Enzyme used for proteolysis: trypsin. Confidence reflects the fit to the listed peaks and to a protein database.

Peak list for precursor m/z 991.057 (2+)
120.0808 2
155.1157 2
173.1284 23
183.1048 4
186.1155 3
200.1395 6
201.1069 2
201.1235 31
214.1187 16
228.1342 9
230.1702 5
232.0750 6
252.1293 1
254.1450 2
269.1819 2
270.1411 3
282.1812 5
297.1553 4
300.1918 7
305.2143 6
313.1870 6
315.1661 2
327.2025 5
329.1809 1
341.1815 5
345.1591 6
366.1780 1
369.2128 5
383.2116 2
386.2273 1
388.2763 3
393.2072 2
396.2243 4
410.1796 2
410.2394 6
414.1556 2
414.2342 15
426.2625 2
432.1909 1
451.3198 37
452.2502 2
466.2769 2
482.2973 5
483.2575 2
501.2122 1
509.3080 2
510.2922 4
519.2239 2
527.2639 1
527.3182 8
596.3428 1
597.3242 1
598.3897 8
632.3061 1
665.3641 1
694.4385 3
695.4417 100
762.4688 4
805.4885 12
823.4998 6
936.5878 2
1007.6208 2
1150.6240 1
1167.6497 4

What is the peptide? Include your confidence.
TVVNISSLC[+57.0215]ALQPFK[+304.2071] (0.99)

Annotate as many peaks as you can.
451.32 = y1, 598.39 = y2, 695.44 = y3, 823.50 = y4, 936.59 = y5, 1007.62 = y6, 1167.65 = y7, 201.12 = b2, 300.19 = b3, 414.23 = b4, 527.32 = b5, 805.49 = y4-H2O, 1150.62 = y7-NH3, 282.18 = b3-H2O, 396.22 = b4-H2O, 509.31 = b5-H2O, 510.29 = b5-NH3, 596.34 = b6-H2O, 597.32 = b6-NH3, 173.13 = a2, 200.14 = int NI-CO, 214.12 = int VN, 228.13 = int NI, 232.08 = int C[+57.0215]A, 297.16 = int NIS-H2O, 313.19 = int VVN, 315.17 = int NIS, 327.20 = int VNI, 345.16 = int LC[+57.0215]A, 410.24 = int ALQP, 432.19 = int SLC[+57.0215]A, 120.08 = immonium F, 305.21 = whole tag